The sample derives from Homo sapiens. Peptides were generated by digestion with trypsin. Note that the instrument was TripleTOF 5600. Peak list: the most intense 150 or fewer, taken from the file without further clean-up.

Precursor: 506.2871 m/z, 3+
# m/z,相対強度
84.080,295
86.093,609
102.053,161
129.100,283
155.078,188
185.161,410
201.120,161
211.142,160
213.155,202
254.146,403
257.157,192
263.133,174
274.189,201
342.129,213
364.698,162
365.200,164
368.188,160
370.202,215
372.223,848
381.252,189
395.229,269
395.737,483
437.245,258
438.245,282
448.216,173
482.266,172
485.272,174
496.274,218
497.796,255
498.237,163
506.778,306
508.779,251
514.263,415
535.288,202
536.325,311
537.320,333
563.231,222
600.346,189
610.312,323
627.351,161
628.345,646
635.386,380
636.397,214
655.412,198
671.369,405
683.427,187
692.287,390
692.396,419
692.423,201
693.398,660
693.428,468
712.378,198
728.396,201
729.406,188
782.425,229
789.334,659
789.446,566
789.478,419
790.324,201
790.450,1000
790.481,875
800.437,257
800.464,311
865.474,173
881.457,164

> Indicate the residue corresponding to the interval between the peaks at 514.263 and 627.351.
Spacing 113.088 -> leucine or isoleucine (L/I), residue mass 113.084.

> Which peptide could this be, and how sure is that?
KQEQLTPGVVYVR
ID confidence: 99%

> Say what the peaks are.
274.19: y2, 437.25: y3, 536.33: y4, 635.39: y5, 692.40: y6, 789.45: y7, 395.23: y7 2+, 257.16: b2, 514.26: b4, 627.35: b5, 728.40: b6, 364.70: b6 2+, 368.19: b3-H2O, 610.31: b5-NH3, 482.27: b9-H2O 2+, 84.08: Imm-K-NH3, 86.09: Imm-L/I, 102.05: Imm-E

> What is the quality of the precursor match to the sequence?
Using the theoretical m/z of 506.2876, one obtains an error of -1.0 ppm.

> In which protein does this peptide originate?
MKI67 FHA domain-interacting nucleolar phosphoprotein (NIFK, Q9BYG3), residues 38 to 50.